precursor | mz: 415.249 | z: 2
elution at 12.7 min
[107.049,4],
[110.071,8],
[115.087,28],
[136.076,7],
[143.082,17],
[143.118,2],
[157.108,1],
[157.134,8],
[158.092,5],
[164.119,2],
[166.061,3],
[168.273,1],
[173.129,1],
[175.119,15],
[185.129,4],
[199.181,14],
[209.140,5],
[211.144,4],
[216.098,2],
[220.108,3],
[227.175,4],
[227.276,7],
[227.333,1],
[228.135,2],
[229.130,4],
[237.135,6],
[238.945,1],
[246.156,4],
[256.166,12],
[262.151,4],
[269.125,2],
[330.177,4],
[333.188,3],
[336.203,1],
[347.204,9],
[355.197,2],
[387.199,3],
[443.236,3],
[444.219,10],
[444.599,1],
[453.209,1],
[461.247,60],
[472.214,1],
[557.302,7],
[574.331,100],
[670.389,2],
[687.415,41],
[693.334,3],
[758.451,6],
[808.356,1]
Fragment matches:
y1 +R 175.12
y2 +A 246.16
y3 +T 347.20
y4 +N 461.25
y5 +L 574.33
y6 +I 687.42
y7 +A 758.45
b2 +AA 143.08
b3 +I 256.17
y1-H2O 157.11
y1-NH3 158.09
y2-NH3 229.13
y3-NH3 330.18
y4-H2O 443.24
y4-NH3 444.22
y5-NH3 557.30
y6-NH3 670.39
a2 115.09
internal-AI-CO 157.13
internal-AI 185.13
internal-IL-CO 199.18
internal-NT 216.10
internal-IL 227.18
internal-LN 228.14
Proposed peptides:
1. AAILNTAR (confidence 0.99)
Mods: none
Elemental formula: C35H64N12O11
Share of listed intensity explained: 82%
Backbone bonds with an ion: 7 of 7
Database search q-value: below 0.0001
Measured neutral mass: 828.483 Da

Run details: Protein cleavage by trypsin. Ions fragmented via HCD.